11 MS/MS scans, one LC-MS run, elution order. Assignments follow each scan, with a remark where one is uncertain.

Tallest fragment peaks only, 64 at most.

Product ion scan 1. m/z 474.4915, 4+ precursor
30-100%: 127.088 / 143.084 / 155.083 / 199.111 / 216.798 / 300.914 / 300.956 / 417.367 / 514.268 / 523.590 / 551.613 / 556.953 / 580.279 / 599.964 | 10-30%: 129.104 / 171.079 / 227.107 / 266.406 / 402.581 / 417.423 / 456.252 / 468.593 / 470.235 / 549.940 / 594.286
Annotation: no ion series assigned
Candidates, best first: unassigned

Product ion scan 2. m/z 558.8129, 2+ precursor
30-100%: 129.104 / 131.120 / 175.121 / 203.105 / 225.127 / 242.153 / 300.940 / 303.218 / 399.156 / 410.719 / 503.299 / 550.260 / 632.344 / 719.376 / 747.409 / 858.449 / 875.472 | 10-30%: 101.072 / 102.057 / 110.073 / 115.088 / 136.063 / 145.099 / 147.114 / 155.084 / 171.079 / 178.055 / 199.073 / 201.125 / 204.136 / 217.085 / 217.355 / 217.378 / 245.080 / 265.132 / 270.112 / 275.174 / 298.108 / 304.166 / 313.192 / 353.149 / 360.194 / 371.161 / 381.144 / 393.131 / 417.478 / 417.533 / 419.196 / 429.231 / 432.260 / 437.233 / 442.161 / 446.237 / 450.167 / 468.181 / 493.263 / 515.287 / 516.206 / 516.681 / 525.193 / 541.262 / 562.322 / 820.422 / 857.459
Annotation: y1 147.114, y2 204.136, y3 275.174, y6 562.322, y8 747.409, y9 875.472, b2 242.153, y1-H2O 129.104, y9-H2O 857.459, y9-NH3 858.449, y9-H2O^2 429.231, y10-H2O^2 493.263, b2-NH3 225.127, imm. Q 101.072
Candidates, best first: {"IQQGQSSIAGK": 0.90}
Elemental formula: C46H81N15O17
Calculated mass: 1115.5935 Da
Error: +15.9 ppm
Share of listed intensity explained: 28%
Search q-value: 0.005

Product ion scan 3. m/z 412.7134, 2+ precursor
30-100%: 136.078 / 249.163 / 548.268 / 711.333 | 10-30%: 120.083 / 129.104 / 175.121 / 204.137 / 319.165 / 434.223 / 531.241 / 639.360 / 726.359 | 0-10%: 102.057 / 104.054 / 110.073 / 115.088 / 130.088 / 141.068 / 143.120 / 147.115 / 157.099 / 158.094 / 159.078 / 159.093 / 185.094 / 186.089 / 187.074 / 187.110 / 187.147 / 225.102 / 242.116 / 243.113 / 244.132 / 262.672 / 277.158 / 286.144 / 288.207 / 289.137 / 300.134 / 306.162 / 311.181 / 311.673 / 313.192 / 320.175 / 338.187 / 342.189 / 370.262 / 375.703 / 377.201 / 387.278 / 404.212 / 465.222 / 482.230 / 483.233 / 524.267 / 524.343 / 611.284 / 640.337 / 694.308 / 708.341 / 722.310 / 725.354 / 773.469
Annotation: y1 175.121, y2 306.162, y3 377.201, y4 434.223, y5 548.268, y6 711.333, b2 277.158, y1-NH3 158.094, y2-NH3 289.137, y5-NH3 531.241, y6-NH3 694.308, a2 249.163, int(NGA) 243.113, imm. M 104.054, imm. Y 136.078
Candidates, best first: {"LYNGAMR": 0.98}
Elemental formula: C35H57N11O10S
Calculated mass: 823.4011 Da
Error: +13.6 ppm
Share of listed intensity explained: 55%
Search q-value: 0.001

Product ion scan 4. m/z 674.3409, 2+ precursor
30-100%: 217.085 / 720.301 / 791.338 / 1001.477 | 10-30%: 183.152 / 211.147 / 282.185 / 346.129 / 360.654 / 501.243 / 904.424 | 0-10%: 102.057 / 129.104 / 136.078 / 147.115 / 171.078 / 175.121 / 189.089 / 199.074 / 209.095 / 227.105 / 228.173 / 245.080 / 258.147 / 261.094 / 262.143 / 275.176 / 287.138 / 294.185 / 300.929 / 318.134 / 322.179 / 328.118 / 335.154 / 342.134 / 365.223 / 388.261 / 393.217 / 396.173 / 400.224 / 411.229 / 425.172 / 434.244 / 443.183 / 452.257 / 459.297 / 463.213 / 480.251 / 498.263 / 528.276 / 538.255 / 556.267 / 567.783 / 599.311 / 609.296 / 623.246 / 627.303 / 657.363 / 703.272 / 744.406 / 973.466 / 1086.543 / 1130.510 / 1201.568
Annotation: y1 147.115, y2 262.143, b2 261.094, b9 1086.543, b10 1201.568, y1-H2O 129.104, b5-H2O 627.303, imm. E 102.057
Candidates, best first: {"MEIDRQEAIDK": 0.25}

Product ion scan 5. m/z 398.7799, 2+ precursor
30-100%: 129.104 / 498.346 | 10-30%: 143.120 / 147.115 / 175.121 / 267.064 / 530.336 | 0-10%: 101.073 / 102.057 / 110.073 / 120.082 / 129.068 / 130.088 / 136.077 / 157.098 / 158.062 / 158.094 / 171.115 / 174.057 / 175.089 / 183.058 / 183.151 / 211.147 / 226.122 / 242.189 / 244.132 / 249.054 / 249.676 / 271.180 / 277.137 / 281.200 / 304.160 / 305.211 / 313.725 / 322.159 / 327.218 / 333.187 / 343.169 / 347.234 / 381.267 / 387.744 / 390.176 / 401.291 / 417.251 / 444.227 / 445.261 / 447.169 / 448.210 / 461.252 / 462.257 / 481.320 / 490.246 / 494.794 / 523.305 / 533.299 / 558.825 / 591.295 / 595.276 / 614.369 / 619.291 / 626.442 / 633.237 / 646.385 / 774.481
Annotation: y1 175.121, y3 401.291, y4 498.346, y4^2 249.676, y5 626.442, y5^2 313.725, b2 171.115, y1-NH3 158.094, y2-NH3 271.180, y4-NH3 481.320, y5-NH3^2 305.211, b3-H2O 281.200, a2 143.120
Candidates, best first: {"GLKPILR": 0.60}

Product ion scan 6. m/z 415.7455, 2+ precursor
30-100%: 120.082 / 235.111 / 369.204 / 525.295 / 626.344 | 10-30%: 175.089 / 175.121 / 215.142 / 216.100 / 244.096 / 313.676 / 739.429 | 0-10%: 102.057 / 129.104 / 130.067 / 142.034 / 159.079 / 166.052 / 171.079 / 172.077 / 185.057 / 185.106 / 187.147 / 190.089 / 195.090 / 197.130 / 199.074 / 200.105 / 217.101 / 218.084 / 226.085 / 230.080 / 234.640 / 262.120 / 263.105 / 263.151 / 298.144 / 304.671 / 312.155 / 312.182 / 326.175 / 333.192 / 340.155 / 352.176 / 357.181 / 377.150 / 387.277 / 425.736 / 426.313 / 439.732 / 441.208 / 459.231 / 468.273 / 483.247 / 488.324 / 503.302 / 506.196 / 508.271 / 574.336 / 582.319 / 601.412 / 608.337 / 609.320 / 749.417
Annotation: y1 175.121, y3 387.277, y4 488.324, y5 601.412, b2 230.080
Candidates, best first: {"DNITVLR": 0.35}
Likely also present: DFNEITGVGHR, charge 3, m/z 415.54; its peaks: b2 263.105, y2 312.182, y3 369.204, b3 377.150, y4 468.273, b4 506.196, y5 525.295, y6 626.344, y7 739.429

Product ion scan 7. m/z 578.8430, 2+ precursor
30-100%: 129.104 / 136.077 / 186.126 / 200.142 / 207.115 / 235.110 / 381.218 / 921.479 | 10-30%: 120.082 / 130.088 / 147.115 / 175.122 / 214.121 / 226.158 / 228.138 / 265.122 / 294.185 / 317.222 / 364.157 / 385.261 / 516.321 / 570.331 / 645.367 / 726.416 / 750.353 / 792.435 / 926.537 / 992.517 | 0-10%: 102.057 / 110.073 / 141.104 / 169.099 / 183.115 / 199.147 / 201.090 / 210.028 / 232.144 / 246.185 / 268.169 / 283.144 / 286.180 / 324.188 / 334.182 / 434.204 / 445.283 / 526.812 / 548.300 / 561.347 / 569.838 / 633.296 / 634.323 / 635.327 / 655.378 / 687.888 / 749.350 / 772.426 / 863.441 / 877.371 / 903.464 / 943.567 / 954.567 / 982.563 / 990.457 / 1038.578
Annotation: y1 175.122, y3 385.261, y8 943.567, b2 214.121, b7 772.426, b9 982.563, y5-NH3 655.378, y6-NH3 726.416, y8-NH3 926.537, b3-H2O 283.144, a2 186.126, a9 954.567, precursor-H2O^2 569.838, precursor-NH3^2 570.331
Candidates, best first: {"NVSLAMRPLR": 0.35}
Likely also present: YAEFEAQGLK, charge 2, m/z 578.30; its peaks: y1 147.115, b2 235.110, y3 317.222, b3 364.157, y4 445.283, y5 516.321, y6 645.367, y7 792.435, y8 921.479, y9 992.517

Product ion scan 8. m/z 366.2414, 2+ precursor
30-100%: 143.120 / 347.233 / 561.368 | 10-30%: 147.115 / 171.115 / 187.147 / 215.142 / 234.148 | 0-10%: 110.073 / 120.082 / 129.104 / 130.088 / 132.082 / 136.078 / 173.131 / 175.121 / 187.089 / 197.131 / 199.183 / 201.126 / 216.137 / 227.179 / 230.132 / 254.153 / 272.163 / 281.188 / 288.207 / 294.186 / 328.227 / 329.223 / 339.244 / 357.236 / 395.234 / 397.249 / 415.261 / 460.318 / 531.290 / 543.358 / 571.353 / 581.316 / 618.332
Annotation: y1 147.115, y2 234.148, y3 347.233, y4 460.318, y5 561.368, y5^2 281.188, b2 171.115, b3 272.163, y1-H2O 129.104, y1-NH3 130.088, y2-H2O 216.137, y3-H2O 329.223, y5-H2O 543.358, b3-H2O 254.153, a2 143.120, precursor-H2O^2 357.236, int(LS-CO) 173.131, int(IT-CO) 187.147, int(IT-H2O) 197.131, int(IL-CO) 199.183, int(LS) 201.126, int(IT) 215.142, int(IL) 227.179, int(ITI) 328.227, int(TILS) 415.261
Candidates, best first: {"GITILSK": 0.75}

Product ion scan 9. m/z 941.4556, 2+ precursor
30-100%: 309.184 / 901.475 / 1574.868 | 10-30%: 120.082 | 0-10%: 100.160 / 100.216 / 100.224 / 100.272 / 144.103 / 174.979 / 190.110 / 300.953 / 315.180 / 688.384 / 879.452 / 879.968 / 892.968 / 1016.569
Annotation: no ion series assigned
Candidates, best first: no confident match

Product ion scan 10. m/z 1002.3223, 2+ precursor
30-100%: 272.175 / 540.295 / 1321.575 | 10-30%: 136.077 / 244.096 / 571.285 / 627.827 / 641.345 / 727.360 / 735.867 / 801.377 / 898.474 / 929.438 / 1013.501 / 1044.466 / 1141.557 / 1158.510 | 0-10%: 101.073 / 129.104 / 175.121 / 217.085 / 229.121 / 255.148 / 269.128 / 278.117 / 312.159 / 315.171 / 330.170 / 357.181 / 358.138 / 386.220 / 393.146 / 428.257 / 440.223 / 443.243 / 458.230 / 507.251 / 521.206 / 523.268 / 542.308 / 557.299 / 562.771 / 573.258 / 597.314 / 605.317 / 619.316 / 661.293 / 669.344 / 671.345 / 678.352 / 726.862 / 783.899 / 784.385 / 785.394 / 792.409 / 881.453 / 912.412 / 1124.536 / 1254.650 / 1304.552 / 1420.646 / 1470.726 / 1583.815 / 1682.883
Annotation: no ion series assigned
Candidates, best first: none found

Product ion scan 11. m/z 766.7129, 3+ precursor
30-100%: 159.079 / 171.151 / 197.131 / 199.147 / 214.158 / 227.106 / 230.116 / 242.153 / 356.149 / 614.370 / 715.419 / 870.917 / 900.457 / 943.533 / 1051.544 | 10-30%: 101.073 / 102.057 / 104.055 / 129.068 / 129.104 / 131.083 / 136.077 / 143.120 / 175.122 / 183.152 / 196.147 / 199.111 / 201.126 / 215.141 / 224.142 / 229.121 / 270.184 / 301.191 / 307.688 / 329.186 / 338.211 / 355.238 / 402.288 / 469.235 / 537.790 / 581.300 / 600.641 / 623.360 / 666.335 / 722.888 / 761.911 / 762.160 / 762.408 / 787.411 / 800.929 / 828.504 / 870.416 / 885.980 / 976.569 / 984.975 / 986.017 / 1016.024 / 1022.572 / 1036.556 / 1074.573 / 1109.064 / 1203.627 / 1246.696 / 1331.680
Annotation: no ion series assigned
Candidates, best first: unidentified

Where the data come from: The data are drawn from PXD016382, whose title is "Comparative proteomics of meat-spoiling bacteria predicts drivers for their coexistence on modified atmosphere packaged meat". Recorded for this sample: material: bacterial cells; medium: meat simulation medium; time: exponential growth phase. The peptides come from proteins digested with trypsin. The instrument in this experiment was Q Exactive HF-X; ions were fragmented by HCD.